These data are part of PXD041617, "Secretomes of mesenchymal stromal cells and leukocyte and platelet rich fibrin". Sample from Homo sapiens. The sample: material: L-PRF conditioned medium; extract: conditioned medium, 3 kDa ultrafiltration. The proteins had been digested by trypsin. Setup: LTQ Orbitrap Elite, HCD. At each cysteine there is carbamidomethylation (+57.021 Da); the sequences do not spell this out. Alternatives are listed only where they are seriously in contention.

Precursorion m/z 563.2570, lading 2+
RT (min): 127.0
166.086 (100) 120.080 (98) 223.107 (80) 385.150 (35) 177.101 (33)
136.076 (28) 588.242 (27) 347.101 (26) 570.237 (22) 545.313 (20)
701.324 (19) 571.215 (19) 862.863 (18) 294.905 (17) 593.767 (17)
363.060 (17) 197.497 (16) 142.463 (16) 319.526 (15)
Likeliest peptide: QLCADIAMGF
Confidence: 90%
Mass error: -0.0 ppm; Explained intensity: 68%; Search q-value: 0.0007; From protein: SLAM family member 5 (CD84, Q9UIB8); Protein's organism: Homo sapiens; Measured neutral mass: 1124.499 Da; Termini: one end was not made by the enzyme; Order not fixed by the main ion series: Q1-D5, A7-M8
Explained peaks:
166.086 (100)[y1] 120.080 (98)[Imm-F] 223.107 (80)[y2] 385.150 (35)[b3-NH3] 177.101 (33)[?]
136.076 (28)[?] 588.242 (27)[b5] 347.101 (26)[internal-CAD] 570.237 (22)[b5-H2O] 545.313 (20)[?]
701.324 (19)[b6] 571.215 (19)[b5-NH3] 862.863 (18)[?] 294.905 (17)[?] 593.767 (17)[?]
363.060 (17)[?] 197.497 (16)[?] 142.463 (16)[?] 319.526 (15)[?]